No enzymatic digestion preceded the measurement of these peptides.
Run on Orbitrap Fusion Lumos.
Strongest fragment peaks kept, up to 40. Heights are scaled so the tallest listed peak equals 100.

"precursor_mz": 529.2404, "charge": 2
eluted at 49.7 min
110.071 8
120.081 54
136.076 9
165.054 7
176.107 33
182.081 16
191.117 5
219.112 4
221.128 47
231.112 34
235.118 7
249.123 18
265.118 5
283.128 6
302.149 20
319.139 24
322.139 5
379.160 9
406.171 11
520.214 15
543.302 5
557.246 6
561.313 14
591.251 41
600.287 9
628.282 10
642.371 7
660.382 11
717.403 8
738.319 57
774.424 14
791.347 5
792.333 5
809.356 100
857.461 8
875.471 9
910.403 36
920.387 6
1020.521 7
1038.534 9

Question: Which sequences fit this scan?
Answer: FTAFANSHY [confident, 99%]

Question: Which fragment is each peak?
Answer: [(110.071, "Imm-H"), (120.081, "Imm-F"), (136.076, "Imm-Y"), (182.081, "y1"), (191.117, "internal AF-CO"), (219.112, "internal AF"), (221.128, "a2"), (231.112, "b2-H2O"), (249.123, "b2"), (302.149, "b3-H2O"), (319.139, "y2"), (406.171, "y3"), (520.214, "y4"), (591.251, "y5"), (738.319, "y6"), (791.347, "y7-H2O"), (792.333, "y7-NH3"), (809.356, "y7"), (910.403, "y8")]
Likely also present: HPNLVVGGTY, charge 2, m/z 528.78; its peaks: b2 235.118, y2 283.128, b5 561.313, b6 660.382, b7 717.403, b8 774.424, b9 875.471